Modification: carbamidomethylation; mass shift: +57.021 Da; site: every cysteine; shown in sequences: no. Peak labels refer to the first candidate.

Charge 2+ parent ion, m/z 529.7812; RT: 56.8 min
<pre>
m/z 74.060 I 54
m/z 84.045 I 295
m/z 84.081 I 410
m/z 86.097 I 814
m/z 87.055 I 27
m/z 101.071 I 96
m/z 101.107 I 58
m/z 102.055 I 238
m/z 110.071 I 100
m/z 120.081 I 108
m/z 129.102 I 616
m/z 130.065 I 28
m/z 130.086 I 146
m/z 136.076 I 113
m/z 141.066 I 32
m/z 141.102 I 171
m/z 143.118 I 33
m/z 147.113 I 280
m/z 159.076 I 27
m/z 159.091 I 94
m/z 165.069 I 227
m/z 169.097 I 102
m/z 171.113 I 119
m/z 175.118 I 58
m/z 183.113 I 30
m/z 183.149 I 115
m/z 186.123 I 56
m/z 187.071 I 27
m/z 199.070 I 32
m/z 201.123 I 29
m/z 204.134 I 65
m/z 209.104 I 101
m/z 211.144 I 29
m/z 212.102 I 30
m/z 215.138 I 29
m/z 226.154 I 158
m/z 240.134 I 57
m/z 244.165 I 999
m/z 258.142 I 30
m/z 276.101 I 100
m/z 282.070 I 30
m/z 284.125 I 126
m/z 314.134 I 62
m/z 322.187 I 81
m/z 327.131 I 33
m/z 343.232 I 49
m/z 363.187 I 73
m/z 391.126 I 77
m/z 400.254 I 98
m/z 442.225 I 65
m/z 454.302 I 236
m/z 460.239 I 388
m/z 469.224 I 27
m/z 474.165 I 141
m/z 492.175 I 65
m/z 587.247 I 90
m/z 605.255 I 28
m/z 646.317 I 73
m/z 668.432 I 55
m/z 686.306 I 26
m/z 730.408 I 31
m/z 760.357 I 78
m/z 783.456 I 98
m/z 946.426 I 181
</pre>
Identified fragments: y1 +K = 147.113, y2 +P = 244.165, y4 +PI = 454.302, y6 +TI = 668.432, y7 +D = 783.456, b2 +M[Oxidation]Q = 276.101, b3 +D = 391.126, b4 +T = 492.175, b5 +I = 605.255, y1-H2O = 129.102, y1-NH3 = 130.086, y2-H2O = 226.154, b2-CH4SO = 212.102, b3-CH4SO = 327.131, b4-H2O = 474.165, b5-H2O = 587.247, imm(T) = 74.060, imm(Q-NH3) = 84.045, imm(K-NH3) = 84.081, imm(L/I) = 86.097, imm(Q) = 101.071, imm(K) = 101.107
Leading candidate: M[Oxidation]QDTIPIPK
Assignment confidence: 99%
PTMs: oxidation on M1 | Chemical formula: C46H79N11O15S | Intensity explained: 58% | Bond coverage: 6 of 8 | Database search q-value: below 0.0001 | Species: Mytilus edulis | Measured neutral mass: 1057.548 Da

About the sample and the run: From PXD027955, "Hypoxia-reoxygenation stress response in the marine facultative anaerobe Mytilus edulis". Sample species: Mytilus edulis. Protease for the digest: trypsin. Which instrument? Q Exactive.